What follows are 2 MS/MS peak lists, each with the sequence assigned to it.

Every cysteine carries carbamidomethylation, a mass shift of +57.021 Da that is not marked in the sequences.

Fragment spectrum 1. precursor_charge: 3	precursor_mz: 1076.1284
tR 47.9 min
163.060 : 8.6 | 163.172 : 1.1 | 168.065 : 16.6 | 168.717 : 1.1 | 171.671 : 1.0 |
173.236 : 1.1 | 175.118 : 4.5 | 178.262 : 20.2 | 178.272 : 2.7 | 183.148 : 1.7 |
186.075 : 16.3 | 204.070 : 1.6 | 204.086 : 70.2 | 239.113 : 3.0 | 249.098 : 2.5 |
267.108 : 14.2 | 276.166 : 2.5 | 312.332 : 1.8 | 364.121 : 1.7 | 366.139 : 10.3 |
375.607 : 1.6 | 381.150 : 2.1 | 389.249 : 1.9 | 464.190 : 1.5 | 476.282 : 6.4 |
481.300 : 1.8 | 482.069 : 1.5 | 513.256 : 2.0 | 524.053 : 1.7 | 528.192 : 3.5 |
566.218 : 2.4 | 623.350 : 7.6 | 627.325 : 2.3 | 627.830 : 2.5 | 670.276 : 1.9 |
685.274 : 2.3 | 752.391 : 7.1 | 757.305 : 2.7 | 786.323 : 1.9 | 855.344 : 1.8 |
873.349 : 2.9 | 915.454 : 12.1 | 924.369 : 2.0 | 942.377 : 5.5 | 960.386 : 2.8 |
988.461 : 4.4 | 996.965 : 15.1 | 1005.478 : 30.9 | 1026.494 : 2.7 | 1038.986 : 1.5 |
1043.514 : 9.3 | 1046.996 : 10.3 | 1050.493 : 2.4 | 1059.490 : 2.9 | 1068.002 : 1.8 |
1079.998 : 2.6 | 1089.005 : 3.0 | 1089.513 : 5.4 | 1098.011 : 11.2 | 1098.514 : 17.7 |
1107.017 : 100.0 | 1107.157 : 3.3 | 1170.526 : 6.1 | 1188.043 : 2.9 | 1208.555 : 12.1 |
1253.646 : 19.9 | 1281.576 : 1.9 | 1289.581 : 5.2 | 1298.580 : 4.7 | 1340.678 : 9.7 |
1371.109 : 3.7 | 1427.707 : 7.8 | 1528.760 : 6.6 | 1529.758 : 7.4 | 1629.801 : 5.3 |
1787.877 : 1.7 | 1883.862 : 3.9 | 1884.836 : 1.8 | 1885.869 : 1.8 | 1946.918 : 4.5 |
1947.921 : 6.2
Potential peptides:
* HEN[Glycan:HexNAc2Hex5]TTSSPIQYEFSLTR 90%
Annotated peaks: ox HexNAc-2H2O = 168.065, y1 = 175.118, ox HexNAc-H2O = 186.075, ox HexNAc = 204.086, a2 = 239.113, b2-H2O = 249.098, b2 = 267.108, y2 = 276.166, b3-NH3 = 364.121, ox HexHexNAc = 366.139, b3 = 381.150, y3 = 389.249, b4-H2O = 464.190, y4 = 476.282, y8-H2O(2+) = 513.256, ox Hex2HexNAc = 528.192, b5-NH3 = 566.218, y5 = 623.350, y10(2+) = 627.325, y10(2+) isotope = 627.830, b6 = 670.276, y6 = 752.391, b7 = 757.305, y7 = 915.454, Y0(2+) = 1005.478, y8-NH3 = 1026.494, y8 = 1043.514, Y1(2+) = 1107.017, Y2(2+) = 1208.555, y10 = 1253.646, Y3(2+) = 1289.581, y11 = 1340.678, y12 = 1427.707, y13 = 1528.760, y13 isotope = 1529.758, y14 = 1629.801

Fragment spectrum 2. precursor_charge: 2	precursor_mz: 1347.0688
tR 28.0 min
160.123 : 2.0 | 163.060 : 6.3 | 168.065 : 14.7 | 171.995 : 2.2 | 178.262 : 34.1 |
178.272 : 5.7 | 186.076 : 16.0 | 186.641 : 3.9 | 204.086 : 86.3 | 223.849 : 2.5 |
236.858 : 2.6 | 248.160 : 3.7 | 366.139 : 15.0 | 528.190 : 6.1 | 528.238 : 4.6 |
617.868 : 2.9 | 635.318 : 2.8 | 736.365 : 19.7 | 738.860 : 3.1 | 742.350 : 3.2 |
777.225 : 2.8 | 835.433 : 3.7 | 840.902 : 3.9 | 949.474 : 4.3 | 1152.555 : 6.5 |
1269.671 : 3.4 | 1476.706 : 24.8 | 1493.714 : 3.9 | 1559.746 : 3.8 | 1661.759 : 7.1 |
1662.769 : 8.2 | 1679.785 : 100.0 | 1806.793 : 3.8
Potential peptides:
* ADNQVN[Glycan:HexNAc2Hex5]VTCQVTK 90%
Annotated peaks: ox HexNAc-2H2O = 168.065, ox HexNAc-H2O = 186.076, ox HexNAc = 204.086, y2 = 248.160, ox HexHexNAc = 366.139, ox Hex2HexNAc = 528.190, b5 = 528.238, y5 = 635.318, y6 = 736.365, Y0(2+) = 738.860, y7 = 835.433, y8 = 949.474, Y0 = 1476.706, Y1 = 1679.785

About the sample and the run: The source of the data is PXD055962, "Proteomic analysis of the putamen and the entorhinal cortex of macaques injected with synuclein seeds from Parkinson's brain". Proteolysis: trypsin. Acquired on Orbitrap Fusion Lumos with HCD.